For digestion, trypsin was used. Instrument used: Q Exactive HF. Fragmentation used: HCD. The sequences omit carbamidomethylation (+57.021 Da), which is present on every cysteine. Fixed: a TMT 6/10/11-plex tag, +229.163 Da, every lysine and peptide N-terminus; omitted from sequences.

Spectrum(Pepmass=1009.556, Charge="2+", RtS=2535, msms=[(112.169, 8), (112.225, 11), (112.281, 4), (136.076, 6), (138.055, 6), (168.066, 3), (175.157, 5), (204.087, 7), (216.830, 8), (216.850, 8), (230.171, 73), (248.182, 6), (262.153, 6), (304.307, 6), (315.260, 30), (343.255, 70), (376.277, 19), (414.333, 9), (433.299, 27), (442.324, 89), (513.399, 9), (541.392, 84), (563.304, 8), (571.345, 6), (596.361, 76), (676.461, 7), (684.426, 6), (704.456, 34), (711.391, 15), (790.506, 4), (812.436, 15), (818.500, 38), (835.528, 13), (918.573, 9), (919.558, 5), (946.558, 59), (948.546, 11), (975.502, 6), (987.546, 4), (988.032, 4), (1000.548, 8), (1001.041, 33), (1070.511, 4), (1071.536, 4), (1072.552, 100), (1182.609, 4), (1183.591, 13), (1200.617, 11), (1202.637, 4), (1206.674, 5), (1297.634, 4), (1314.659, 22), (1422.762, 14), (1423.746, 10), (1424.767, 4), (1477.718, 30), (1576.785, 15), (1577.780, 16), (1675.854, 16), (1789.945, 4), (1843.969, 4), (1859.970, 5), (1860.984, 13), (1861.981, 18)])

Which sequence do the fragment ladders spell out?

Precursor m/z = 1009.556, charge = 2+, neutral mass = 2017.097 Da.

y-ion ladder, read starting at the C-terminus, from H2O plus a proton (19.018):
y1 376.277: +357.259 = K(+229.16)
y2 433.299: +57.022 = G
y3 596.361: +163.062 = Y
y4 711.391: +115.030 = D
y5 812.436: +101.045 = T
y6 975.502: +163.066 = Y
y7 1072.552: +97.050 = P
y8 1200.617: +128.065 = Q
y9 1314.659: +114.042 = N
y10 1477.718: +163.059 = Y
y11 1576.785: +99.067 = V
y12 1675.854: +99.069 = V
From the final y ion to the whole peptide (MH+): 342.25 = L/I with the terminal +229.16

b ladder, starting at 1.007 for a proton, read from the N-terminus:
b1 343.255: +342.248 = L/I with the terminal +229.16
b2 442.324: +99.069 = V
b3 541.392: +99.068 = V
b4 704.456: +163.064 = Y
b5 818.500: +114.044 = N
b6 946.558: +128.058 = Q
b8 1206.674: +260.116 = perhaps L/I + M(+15.99), or P + Y (order unknown)
b10 1422.762: +216.088 = perhaps D + T, or E + S (order unknown)
How far from the last b ion to MH+ minus water? 577.33 = a stretch of undetermined residues

The sequence assigned to this spectrum is IVVYNQPYTDYGK, and its computed mass is 2017.093 Da. The steps do not tell L from I, so the letters chosen there are not shown by the ladders.

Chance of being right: 0.99
Labelled peaks: immonium Y 136.076 | tag ion 230.171 | a1 315.260 | b1 343.255 | y1 376.277 | a2 414.333 | y2 433.299 | b2 442.324 | a3 513.399 | b3 541.392 | y3 596.361 | a4 676.461 | b4 704.456 | y4 711.391 | a5 790.506 | y5 812.436 | b5 818.500 | b6 946.558 | y6 975.502 | prec-H2O++ 1000.548 | prec-NH3++ 1001.041 | y7 1072.552 | y8-H2O 1182.609 | y8-NH3 1183.591 | y8 1200.617 | b8 1206.674 | y9-NH3 1297.634 | y9 1314.659 | b10 1422.762 | y10 1477.718 | y11 1576.785 | y11 13C 1577.780 | y12 1675.854